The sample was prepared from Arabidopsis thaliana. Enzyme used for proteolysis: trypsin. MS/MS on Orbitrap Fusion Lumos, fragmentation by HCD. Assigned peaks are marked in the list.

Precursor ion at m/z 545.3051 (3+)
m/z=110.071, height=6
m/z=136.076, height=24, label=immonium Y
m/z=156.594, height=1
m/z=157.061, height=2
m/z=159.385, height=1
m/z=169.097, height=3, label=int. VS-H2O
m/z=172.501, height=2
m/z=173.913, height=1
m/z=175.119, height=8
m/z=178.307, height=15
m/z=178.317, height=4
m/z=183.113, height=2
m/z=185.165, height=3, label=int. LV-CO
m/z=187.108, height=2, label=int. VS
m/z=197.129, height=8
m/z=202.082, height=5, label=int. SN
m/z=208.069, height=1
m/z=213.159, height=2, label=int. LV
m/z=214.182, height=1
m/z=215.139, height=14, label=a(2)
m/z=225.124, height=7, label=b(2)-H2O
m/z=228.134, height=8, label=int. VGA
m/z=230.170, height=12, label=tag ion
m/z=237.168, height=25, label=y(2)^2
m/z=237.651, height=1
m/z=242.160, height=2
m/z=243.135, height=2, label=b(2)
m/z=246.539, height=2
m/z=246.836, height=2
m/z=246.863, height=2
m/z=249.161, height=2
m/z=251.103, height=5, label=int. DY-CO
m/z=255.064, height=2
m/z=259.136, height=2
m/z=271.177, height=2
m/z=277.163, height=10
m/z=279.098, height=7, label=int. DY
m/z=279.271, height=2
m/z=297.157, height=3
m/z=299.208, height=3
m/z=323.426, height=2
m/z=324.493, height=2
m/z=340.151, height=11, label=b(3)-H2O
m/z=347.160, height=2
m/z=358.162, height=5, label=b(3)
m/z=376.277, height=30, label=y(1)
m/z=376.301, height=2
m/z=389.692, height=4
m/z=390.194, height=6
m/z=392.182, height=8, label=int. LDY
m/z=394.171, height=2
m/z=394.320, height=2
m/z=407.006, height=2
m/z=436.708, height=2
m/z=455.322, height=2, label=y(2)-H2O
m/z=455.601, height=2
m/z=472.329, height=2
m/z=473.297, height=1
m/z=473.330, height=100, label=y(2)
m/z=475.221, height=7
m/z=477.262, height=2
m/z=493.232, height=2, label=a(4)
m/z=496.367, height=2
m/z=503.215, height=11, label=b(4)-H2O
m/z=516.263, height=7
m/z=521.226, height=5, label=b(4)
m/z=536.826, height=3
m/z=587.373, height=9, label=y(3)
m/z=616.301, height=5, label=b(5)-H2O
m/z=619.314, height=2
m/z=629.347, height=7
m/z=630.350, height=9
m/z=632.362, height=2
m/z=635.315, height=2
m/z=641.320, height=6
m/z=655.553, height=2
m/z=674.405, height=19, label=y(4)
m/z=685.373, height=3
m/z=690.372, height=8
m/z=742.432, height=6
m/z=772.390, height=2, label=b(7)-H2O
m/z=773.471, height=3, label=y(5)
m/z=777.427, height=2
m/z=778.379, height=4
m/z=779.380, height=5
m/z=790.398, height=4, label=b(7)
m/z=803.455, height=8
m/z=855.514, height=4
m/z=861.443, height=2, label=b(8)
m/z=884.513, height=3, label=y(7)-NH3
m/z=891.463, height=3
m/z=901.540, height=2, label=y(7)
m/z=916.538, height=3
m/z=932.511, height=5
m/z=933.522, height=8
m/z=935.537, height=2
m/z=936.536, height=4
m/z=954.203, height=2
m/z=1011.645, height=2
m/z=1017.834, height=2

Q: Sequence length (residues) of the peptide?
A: A total of 13 residues.

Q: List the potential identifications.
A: ELDYLVGAVSNPK[+229.1629]
Estimated confidence: 99%

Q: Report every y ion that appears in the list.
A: y1, y2, y3, y4, y5 and y7.

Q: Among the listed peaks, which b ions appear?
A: b2, b3, b4, b7 and b8.

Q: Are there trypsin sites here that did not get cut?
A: No.

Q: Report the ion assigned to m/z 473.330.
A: At m/z 473.330 the ion is y(2), which denotes the last 2 residues (PK), charge 1+.